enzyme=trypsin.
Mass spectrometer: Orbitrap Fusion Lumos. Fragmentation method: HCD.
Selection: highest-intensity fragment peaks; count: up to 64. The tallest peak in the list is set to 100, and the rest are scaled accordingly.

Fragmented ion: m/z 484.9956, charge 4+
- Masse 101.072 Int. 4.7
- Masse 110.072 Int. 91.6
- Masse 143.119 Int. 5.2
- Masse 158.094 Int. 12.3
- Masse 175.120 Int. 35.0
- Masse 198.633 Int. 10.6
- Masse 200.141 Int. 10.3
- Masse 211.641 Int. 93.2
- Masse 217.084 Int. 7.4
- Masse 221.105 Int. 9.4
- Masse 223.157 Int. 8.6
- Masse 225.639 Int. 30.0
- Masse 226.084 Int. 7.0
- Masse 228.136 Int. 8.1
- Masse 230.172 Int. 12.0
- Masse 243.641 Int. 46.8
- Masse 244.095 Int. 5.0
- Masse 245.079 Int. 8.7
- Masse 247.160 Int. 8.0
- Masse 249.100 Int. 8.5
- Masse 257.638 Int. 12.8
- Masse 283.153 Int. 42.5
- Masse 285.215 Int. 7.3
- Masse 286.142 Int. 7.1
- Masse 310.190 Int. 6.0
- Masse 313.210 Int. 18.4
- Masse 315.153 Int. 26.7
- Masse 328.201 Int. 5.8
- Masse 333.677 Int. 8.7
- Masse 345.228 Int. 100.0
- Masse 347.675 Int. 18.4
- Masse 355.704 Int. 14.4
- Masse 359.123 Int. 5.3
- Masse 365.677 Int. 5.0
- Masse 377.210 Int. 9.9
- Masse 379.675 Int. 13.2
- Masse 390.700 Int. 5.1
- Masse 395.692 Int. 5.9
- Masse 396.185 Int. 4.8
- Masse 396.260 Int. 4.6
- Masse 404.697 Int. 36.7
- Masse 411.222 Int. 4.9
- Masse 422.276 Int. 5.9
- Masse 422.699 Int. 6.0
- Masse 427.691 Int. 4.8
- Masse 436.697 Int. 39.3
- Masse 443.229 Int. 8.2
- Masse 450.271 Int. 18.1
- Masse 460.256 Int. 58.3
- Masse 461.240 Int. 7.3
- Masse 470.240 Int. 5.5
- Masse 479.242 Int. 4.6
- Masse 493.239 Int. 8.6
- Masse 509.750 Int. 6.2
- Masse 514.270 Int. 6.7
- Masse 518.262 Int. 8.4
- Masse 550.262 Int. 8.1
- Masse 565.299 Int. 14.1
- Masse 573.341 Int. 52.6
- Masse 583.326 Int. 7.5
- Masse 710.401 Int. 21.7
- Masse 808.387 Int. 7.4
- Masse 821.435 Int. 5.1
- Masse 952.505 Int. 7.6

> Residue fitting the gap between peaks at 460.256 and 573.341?
The interval measures 113.085 and matches leucine or isoleucine (L/I), residue mass 113.084.

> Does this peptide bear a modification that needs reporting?
Yes, the peptide carries a TMT 6/10/11-plex tag on the N-terminus and oxidation on M1.

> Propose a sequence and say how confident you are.
[+229.1629]-M[+15.9949]HDENLNQHIDGLR
Certainty: very strong

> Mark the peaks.
101.072 = Imm-Q, 110.072 = Imm-H, 158.094 = y1-NH3, 175.120 = y1, 200.141 = NL-CO internal, 217.084 = DE-CO internal, 226.084 = EN-H2O internal, 228.136 = NL internal, 230.172 = cleaved tag, 244.095 = EN internal, 245.079 = DE internal, 257.638 = b2 2+, 286.142 = IDG internal, 315.153 = b3 2+, 328.201 = y3-NH3, 345.228 = y3, 355.704 = y6 2+, 359.123 = DEN internal, 377.210 = b1, 379.675 = b4 2+, 411.222 = y7-NH3 2+, 427.691 = b5-H2O 2+, 436.697 = b5 2+, 443.229 = y4-NH3, 450.271 = b2-CH4SO, 460.256 = y4, 470.240 = NLNQ internal, 493.239 = b6 2+, 514.270 = b2, 550.262 = b7 2+, 565.299 = b3-CH4SO, 573.341 = y5, 710.401 = y6, 808.387 = b5-CH4SO, 821.435 = y7-NH3, 952.505 = y8

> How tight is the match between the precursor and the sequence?
The calculated m/z equals 484.9929; accordingly, the error equals +5.6 ppm.

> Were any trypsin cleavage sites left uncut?
Missed cleavages: none.

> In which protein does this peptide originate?
Dipeptidase (Dhaf_2770, B8FX75), residues 1 to 14.